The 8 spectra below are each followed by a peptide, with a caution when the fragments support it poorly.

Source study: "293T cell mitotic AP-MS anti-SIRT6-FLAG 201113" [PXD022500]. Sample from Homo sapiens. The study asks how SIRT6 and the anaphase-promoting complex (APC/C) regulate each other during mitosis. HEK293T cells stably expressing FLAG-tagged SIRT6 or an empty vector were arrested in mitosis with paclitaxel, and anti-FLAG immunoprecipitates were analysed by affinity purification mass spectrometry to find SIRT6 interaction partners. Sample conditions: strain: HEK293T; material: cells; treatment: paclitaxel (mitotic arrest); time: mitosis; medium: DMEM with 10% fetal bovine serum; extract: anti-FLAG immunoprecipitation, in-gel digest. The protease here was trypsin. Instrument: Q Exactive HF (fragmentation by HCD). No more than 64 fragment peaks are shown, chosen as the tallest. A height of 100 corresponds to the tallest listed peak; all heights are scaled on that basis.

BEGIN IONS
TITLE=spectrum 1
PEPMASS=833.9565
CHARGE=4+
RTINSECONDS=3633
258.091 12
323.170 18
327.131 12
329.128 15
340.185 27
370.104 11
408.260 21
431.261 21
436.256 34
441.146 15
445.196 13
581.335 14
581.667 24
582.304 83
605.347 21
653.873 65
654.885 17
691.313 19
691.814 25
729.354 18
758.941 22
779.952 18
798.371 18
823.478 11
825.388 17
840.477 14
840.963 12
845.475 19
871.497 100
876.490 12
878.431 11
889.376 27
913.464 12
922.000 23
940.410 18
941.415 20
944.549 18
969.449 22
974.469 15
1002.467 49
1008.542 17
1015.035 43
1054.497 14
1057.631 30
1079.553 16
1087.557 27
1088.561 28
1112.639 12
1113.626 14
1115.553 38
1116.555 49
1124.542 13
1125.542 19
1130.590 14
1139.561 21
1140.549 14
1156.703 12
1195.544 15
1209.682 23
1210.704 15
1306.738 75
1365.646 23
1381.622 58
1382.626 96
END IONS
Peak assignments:
| m/z | ion |
|---|---|
| 431.261 | y4 |
| 1112.639 | y10 |
| 1209.682 | y11 +P |
| 605.347 | y11++ |
| 1306.738 | y12 +P |
| 653.873 | y12++ |
| 436.256 | y12+++ |
| 758.941 | y14++ +PL |
| 871.497 | y17++ +PGA |
| 581.335 | y17+++ |
| 913.464 | b10 |
| 1139.561 | b12 +PE |
| 1365.646 | b14 +PE |
| 323.170 | PGAP internal |
| 340.185 | PEL internal |
| 581.667 | y17+++ 13C |
Assignment: GIPLATGDTSPEPELLPGAPLPPPKEVIN(+0.98)GNIK (favoured)

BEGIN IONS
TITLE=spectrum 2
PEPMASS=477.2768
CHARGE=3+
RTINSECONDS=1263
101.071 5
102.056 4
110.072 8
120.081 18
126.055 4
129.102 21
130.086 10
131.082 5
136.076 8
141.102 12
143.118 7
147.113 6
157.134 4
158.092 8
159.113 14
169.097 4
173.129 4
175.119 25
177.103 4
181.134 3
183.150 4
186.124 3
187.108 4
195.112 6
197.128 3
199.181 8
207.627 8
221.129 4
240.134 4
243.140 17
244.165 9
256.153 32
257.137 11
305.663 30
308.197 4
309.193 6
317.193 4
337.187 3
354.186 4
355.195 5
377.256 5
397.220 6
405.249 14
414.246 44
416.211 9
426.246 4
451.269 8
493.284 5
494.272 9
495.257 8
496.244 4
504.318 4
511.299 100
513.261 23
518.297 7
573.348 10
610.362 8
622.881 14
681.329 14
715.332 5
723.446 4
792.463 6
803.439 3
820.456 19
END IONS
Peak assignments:
| m/z | ion |
|---|---|
| 175.119 | y1 +R |
| 317.193 | y3 +AA |
| 414.246 | y4 +P |
| 207.627 | y4++ |
| 511.299 | y5 +P |
| 256.153 | y5++ |
| 610.362 | y6 +V |
| 723.446 | y7 +L |
| 186.124 | b1 +(+57.02)-K |
| 416.211 | b3 +ET |
| 513.261 | b4 +P |
| 257.137 | b4++ |
| 305.663 | b5++ +P |
| 354.186 | b6++ +P |
| 820.456 | b7 +L |
| 158.092 | y1-NH3 |
| 397.220 | y4-NH3 |
| 494.272 | y5-NH3 |
| 495.257 | b4-H2O |
| 496.244 | b4-NH3 |
| 803.439 | b7-NH3 |
| 792.463 | a7 |
| 141.102 | PA-CO internal |
| 169.097 | PA internal |
| 195.112 | PP internal |
| 197.128 | VP internal |
| 240.134 | PAA internal |
| 308.197 | PPL internal |
| 337.187 | PPAA internal |
| 405.249 | PPPL internal |
| 504.318 | PPPLV internal |
| 102.056 | imm. E |
Assignment: (+57.02)-KETPPPLVPPAAR (uncertain); or K(+57.02)ETPPPLVPPAAR (outside chance); or KE(+57.02)TPPPLVPPAAR (outside chance)

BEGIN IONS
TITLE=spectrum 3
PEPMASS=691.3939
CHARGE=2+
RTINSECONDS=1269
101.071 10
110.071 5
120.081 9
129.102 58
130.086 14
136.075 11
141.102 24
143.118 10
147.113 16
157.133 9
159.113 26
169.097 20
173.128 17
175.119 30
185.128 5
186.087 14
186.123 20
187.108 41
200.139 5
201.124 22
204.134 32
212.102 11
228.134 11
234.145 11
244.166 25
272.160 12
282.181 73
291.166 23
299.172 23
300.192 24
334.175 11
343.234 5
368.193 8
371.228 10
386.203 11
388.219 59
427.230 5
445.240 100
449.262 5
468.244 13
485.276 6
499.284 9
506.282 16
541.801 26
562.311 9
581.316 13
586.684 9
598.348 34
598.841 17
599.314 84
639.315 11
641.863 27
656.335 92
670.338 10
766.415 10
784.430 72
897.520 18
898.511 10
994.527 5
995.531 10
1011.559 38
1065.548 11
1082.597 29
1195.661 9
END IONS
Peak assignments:
| m/z | ion |
|---|---|
| 147.113 | y1 +K |
| 234.145 | y2 +S |
| 291.166 | y3 +G |
| 388.219 | y4 +P |
| 599.314 | y6 +PN |
| 784.430 | y7 +K(+57.02) |
| 897.520 | y8 +L |
| 449.262 | y8++ |
| 1011.559 | y9 +N |
| 506.282 | y9++ |
| 1082.597 | y10 +A |
| 541.801 | y10++ |
| 641.863 | y12++ +SL |
| 187.108 | b2 +VS |
| 300.192 | b3 +L |
| 371.228 | b4 +A |
| 485.276 | b5 +N |
| 129.102 | y1-H2O |
| 130.086 | y1-NH3 |
| 766.415 | y7-H2O |
| 994.527 | y9-NH3 |
| 169.097 | b2-H2O |
| 282.181 | b3-H2O |
| 468.244 | b5-NH3 |
| 159.113 | a2 |
| 343.234 | a4 |
| 157.133 | LA-CO internal |
| 173.128 | SL-CO internal |
| 185.128 | LA internal |
| 186.087 | AN internal |
| 200.139 | NL-CO internal |
| 201.124 | SL internal |
| 212.102 | PN internal |
| 228.134 | NL internal |
| 272.160 | SLA internal |
| 299.172 | LAN internal |
| 386.203 | SLAN internal |
Assignment: VSLANLK(+57.02)PNPGSK (outside chance)

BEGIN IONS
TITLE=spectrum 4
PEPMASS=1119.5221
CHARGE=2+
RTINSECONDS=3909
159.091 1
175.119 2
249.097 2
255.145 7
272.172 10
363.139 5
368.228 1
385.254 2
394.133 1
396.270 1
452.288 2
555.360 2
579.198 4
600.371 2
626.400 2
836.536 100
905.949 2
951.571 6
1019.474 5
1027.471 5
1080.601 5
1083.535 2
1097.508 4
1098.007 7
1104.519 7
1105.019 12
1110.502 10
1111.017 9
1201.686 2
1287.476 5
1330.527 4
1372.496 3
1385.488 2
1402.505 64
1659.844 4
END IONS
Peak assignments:
| m/z | ion |
|---|---|
| 175.119 | y1 +R |
| 272.172 | y2 +P |
| 385.254 | y3 +I |
| 555.360 | y5 +GI |
| 626.400 | y6 +A |
| 836.536 | y8 +PL |
| 951.571 | y9 +D |
| 1080.601 | y10 +E |
| 1659.844 | y14 |
| 1027.471 | y17++ +NE(+21.98)E |
| 579.198 | b5 |
| 1287.476 | b10 |
| 1402.505 | b11 +D |
| 255.145 | y2-NH3 |
| 368.228 | y3-NH3 |
| 1385.488 | b11-NH3 |
| 1110.502 | parent-H2O++ |
| 1111.017 | parent-NH3++ |
| 452.288 | PLAGI internal |
| 159.091 | imm. W |
Assignment: SPNEEYTWEEDPLAGIIPR with a sodium ion in place of a proton (+21.982 Da) (unlocalised) (probable)

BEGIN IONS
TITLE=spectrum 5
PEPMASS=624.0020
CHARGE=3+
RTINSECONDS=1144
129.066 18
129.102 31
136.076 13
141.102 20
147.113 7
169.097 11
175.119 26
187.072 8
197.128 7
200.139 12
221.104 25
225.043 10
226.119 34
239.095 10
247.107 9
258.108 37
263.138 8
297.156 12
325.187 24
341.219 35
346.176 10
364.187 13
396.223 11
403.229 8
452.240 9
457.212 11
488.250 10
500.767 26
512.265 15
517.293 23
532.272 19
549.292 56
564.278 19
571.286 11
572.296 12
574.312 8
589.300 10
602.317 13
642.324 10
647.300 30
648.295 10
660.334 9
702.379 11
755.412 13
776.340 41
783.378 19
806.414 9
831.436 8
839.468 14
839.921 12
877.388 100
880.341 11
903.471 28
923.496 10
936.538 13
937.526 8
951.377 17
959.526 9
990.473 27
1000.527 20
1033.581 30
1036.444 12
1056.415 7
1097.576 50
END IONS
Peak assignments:
| m/z | ion |
|---|---|
| 147.113 | y1 +K |
| 806.414 | y6 |
| 903.471 | y7 +P |
| 452.240 | y7++ |
| 1000.527 | y8 +P |
| 500.767 | y8++ |
| 1097.576 | y9 +P |
| 549.292 | y9++ |
| 169.097 | b2 +AP |
| 297.156 | b3 +Q |
| 396.223 | b4 +V |
| 660.334 | b6 +YT |
| 129.102 | y1-H2O |
| 200.139 | y2-H2O |
| 839.468 | y7-CH4SO |
| 1033.581 | y9-CH4SO |
| 517.293 | y9-CH4SO++ |
| 642.324 | b6-H2O |
| 755.412 | b7-H2O |
| 141.102 | a2 |
| 364.187 | VYT internal |
| 589.300 | PQVYT internal |
| 783.378 | PPK(+56.03)EQM(+15.99) internal |
| 136.076 | imm. Y |
Assignment: APQVYTIPPPK(+56.03)EQM(+15.99)AK (probable)
Modified residues: propionylation on K11 and oxidation on M14; Precursor error: +7.2 ppm; Backbone bonds with an ion: 9 of 15; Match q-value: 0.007

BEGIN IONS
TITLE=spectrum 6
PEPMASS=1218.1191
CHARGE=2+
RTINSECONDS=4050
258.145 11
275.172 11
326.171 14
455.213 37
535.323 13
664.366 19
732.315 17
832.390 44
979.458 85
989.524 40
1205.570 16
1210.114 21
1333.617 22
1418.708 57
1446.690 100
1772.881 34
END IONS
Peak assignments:
| m/z | ion |
|---|---|
| 275.172 | y2 +QK |
| 535.323 | y4 +FL |
| 664.366 | y5 +E |
| 989.524 | y8 +PLD |
| 832.390 | b6 |
| 979.458 | b7 +F |
| 1205.570 | b9 +PE |
| 1333.617 | b10 +Q |
| 1446.690 | b11 +L |
| 258.145 | y2-NH3 |
| 1418.708 | a11 |
| 326.171 | PLD internal |
| 455.213 | PLDE internal |
Assignment: (+57.02)-INDRFEFPEQLPLDEFLQK (outside chance); or INDRFE(+57.02)FPEQLPLDEFLQK (outside chance); or IND(+57.02)RFEFPEQLPLDEFLQK (outside chance)

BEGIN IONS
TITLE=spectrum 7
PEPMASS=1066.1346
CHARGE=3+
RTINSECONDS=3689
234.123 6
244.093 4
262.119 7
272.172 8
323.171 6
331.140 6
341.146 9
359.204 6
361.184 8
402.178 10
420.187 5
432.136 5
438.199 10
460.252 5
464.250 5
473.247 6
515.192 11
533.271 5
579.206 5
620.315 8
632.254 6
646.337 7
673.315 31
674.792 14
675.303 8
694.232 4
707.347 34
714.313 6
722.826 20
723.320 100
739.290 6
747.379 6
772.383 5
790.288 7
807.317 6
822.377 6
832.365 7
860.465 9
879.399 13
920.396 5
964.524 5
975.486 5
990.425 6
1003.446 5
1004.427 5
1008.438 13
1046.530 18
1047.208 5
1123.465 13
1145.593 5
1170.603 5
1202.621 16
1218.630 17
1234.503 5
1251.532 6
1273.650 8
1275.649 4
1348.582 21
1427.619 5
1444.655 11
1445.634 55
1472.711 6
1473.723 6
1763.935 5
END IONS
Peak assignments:
| m/z | ion |
|---|---|
| 272.172 | y2 +PR |
| 359.204 | y3 +S |
| 473.247 | y4 +N |
| 620.315 | y5 +F |
| 707.347 | y6 +S |
| 822.377 | y7 +N(+0.98) |
| 879.399 | y8 +G |
| 1008.438 | y9 +E |
| 1123.465 | y10 +D |
| 1251.532 | y11 +Q |
| 1348.582 | y12 +P |
| 674.792 | y12++ |
| 1445.634 | y13 +P |
| 723.320 | y13++ |
| 432.136 | b4 |
| 579.206 | b5 +F |
| 694.232 | b6 +D |
| 807.317 | b7 +L |
| 920.396 | b8 +L |
| 990.425 | y9-H2O |
| 1234.503 | y11-NH3 |
| 1427.619 | y13-H2O |
| 714.313 | y13-H2O++ |
| 790.288 | b7-NH3 |
| 1003.446 | b9-H2O |
| 1004.427 | b9-NH3 |
| 234.123 | FN-CO internal |
| 244.093 | NE internal |
| 262.119 | FN internal |
| 323.171 | PPQ internal |
| 341.146 | NEP internal |
| 438.199 | NEPP internal |
Assignment: DNSDFDLLTVSETANEPPQDEGN(+0.98)SFNSPR (secure)
Modified residues: deamidation on N23; Precursor error: +2.1 ppm; Backbone bonds with an ion: 17 of 28; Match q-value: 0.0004

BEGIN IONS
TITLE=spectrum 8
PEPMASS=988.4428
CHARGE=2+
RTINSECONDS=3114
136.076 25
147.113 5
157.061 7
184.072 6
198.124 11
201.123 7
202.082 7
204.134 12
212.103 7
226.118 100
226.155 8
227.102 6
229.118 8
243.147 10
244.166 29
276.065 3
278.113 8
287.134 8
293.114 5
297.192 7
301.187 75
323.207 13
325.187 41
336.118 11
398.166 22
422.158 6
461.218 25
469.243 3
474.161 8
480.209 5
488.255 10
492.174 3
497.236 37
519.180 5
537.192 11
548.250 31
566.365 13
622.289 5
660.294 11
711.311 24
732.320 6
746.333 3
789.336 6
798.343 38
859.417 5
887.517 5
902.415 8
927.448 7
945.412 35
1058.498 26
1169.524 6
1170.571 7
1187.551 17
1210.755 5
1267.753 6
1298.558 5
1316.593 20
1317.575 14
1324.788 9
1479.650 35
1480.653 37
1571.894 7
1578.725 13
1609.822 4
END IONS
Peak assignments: -
Assignment: none found